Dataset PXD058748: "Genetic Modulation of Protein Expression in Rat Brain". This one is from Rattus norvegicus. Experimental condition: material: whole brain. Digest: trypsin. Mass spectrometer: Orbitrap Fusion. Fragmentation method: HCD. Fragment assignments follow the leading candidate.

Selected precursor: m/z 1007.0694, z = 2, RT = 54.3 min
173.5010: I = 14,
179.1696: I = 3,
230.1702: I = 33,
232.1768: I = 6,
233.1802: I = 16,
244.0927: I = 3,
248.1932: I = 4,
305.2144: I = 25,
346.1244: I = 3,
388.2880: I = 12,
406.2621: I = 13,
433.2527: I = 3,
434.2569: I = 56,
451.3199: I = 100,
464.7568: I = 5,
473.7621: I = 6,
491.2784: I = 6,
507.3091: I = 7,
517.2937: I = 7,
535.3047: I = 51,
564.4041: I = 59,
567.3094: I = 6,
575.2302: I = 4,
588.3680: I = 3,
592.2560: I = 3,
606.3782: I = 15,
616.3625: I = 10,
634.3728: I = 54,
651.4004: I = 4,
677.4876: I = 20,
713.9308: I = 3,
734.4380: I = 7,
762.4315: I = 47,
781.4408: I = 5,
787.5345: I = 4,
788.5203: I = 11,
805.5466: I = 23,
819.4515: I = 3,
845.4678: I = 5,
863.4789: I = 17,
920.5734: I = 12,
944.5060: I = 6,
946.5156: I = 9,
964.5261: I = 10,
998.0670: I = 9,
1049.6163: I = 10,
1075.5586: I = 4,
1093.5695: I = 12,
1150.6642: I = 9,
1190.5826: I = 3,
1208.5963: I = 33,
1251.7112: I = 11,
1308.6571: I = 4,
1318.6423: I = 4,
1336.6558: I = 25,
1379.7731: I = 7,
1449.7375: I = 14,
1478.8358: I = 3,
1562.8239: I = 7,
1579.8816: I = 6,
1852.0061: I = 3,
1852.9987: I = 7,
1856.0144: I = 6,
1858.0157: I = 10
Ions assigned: [(451.3199, "y1 +K(tmtpro)"), (564.4041, "y2 +L"), (677.4876, "y3 +I"), (805.5466, "y4 +Q"), (920.5734, "y5 +D"), (1049.6163, "y6 +E"), (1150.6642, "y7 +T"), (1251.7112, "y8 +T"), (1379.7731, "y9 +Q"), (1478.8358, "y10 +V"), (1579.8816, "y11 +T"), (434.2569, "b1 +(tmtpro)-E"), (535.3047, "b2 +T"), (634.3728, "b3 +V"), (762.4315, "b4 +Q"), (863.4789, "b5 +T"), (964.5261, "b6 +T"), (1093.5695, "b7 +E"), (1208.5963, "b8 +D"), (1336.6558, "b9 +Q"), (1449.7375, "b10 +I"), (1562.8239, "b11 +L"), (787.5345, "y4-H2O"), (788.5203, "y4-NH3"), (781.4408, "y11-H2O++"), (517.2937, "b2-H2O"), (616.3625, "b3-H2O"), (845.4678, "b5-H2O"), (946.5156, "b6-H2O"), (1075.5586, "b7-H2O"), (1190.5826, "b8-H2O"), (1318.6423, "b9-H2O"), (406.2621, "a1"), (507.3091, "a2"), (606.3782, "a3"), (734.4380, "a4"), (1308.6571, "a9"), (998.0670, "precursor-H2O++"), (244.0927, "internal DQ"), (346.1244, "internal TED"), (305.2144, "intact tag")]
ID: (tmtpro)-ETVQTTEDQILK(tmtpro) (very high, 99%)
Error: -2.2 ppm
Bonds covered: 11 of 11
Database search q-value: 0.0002